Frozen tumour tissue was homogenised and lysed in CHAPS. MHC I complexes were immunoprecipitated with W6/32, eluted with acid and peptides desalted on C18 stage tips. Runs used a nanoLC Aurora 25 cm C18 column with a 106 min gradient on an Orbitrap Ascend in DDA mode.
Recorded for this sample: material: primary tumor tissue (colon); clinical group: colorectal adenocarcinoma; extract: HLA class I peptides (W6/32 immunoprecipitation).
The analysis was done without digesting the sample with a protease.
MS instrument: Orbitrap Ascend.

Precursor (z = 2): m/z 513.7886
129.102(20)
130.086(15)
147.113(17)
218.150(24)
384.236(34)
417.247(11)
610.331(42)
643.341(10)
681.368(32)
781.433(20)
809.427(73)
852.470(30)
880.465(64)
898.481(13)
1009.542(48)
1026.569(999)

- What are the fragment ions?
  prec: 1026.569
b7: 809.427
b8: 880.465
b5: 610.331
b3: 384.236
b6: 681.368
a8: 852.470
y2: 218.150
y1-H2O: 129.102
a7: 781.433
y1: 147.113
y1-NH3: 130.086
y4: 417.247
y6: 643.341

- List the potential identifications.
  RVQPEAQAK
Match confidence: firm

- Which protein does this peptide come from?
  Proteasome activator complex subunit 1 (PSME1, Q06323), residues 5 to 13.

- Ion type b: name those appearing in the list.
  b3, b5, b6, b7 and b8.